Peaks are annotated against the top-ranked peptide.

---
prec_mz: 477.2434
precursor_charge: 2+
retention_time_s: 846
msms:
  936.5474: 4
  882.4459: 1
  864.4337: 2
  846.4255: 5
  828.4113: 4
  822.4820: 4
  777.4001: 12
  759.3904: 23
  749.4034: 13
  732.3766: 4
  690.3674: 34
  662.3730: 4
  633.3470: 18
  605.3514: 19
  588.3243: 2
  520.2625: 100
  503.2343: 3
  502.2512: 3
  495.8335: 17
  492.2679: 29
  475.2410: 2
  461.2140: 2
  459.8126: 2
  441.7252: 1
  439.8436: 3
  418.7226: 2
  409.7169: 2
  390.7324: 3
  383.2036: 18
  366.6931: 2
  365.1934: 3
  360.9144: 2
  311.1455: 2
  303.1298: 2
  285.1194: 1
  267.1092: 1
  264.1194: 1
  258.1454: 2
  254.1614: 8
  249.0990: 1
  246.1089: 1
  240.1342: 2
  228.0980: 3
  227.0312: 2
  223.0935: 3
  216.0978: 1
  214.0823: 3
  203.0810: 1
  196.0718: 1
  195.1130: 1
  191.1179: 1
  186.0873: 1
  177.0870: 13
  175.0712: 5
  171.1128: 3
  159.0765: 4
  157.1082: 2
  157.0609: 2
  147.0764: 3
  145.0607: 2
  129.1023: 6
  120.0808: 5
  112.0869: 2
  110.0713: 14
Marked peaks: 110.0713 H immonium; 112.0869 R-NH3 immonium; 145.0607 GS internal; 147.0764 SS-CO internal; 157.0609 SS-H2O internal; 159.0765 y2-H2O; 171.1128 LG internal; 175.0712 SS internal; 177.0870 y2; 240.1342 LGS-H2O internal; 246.1089 y3-H2O; 249.0990 EH-H2O internal; 254.1614 b2; 258.1454 LGS internal; 264.1194 y3; 267.1092 EH internal; 303.1298 y4-H2O; 365.1934 b3-H2O; 383.2036 b3; 492.2679 a4; 502.2512 b4-H2O; 503.2343 b4-NH3; 520.2625 b4; 605.3514 a5; 633.3470 b5; 662.3730 a6; 690.3674 b6; 749.4034 a7; 759.3904 b7-H2O; 777.4001 b7; 846.4255 b8-H2O; 864.4337 b8
Likeliest peptide: RPEHLGSSA
Confidence: confident, 99%
Molecular formula: C39H64N14O14; Calculated monoisotopic mass: 952.4726 Da; Intensity explained: 80%; Cleavages seen: 7 of 8; Measured neutral mass: 952.472 Da

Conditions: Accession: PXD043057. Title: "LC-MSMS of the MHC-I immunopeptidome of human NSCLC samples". The analysed material came from Homo sapiens. Sample conditions: material: lung tumor tissue; clinical group: non-small cell lung carcinoma; extract: MHC class I immunoprecipitation (W6/32), eluted peptides. Digestion protocol: none (no protease). Instrument: orbitrap.